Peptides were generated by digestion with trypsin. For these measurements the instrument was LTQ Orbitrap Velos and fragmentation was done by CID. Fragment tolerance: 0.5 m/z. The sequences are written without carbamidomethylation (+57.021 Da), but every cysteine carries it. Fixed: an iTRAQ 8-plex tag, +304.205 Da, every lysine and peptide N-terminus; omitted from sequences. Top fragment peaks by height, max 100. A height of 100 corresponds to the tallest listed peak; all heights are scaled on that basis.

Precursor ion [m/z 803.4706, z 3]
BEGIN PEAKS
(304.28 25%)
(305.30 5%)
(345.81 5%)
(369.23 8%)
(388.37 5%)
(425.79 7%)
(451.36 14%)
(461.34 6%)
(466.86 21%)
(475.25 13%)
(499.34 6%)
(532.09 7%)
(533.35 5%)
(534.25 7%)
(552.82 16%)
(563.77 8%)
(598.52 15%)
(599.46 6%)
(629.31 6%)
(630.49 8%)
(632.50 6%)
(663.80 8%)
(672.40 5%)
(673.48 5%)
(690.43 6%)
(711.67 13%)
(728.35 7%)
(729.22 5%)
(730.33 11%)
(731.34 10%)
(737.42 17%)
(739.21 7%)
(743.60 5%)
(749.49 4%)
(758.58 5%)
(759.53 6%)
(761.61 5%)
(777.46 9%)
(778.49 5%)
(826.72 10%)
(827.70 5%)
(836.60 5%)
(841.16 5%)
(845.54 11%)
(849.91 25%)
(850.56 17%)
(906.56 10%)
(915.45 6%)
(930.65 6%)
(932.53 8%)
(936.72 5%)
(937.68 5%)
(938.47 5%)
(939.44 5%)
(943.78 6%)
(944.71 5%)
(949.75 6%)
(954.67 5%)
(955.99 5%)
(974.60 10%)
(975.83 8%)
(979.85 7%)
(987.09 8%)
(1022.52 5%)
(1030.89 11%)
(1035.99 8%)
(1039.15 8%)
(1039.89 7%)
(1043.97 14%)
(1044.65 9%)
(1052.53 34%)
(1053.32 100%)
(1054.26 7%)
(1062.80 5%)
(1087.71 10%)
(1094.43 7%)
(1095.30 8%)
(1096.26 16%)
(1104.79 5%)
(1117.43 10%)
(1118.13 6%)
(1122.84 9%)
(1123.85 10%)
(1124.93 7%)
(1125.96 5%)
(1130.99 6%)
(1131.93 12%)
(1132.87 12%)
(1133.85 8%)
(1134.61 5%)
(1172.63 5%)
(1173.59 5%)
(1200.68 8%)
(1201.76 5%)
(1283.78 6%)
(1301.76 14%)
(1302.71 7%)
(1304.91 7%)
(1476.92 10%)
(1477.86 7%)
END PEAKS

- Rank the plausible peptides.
  KLVIIEGDLERTEER
Confidence: 99%

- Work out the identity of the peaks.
  y2 304.28, y7 2+ 466.86, b3 2+ 475.25, y4 534.25, y9 2+ 552.82, y5 690.43, b1 737.42, y14 2+ 836.60, b2 850.56, y7 932.53, b3 949.75, b13 2+ 1053.32, b4 1062.80, b14 2+ 1117.43, b6 1304.91, b8 1476.92, b8 M+1 1477.86

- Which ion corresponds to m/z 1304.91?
  The m/z 1304.91 peak is b6, meaning the first 6 residues (KLVIIE), charge 1+.

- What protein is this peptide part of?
  Tropomyosin alpha-3 chain (Tpm3, Q63610, Rattus norvegicus), residues 132 to 146 (shared; other genes: 1).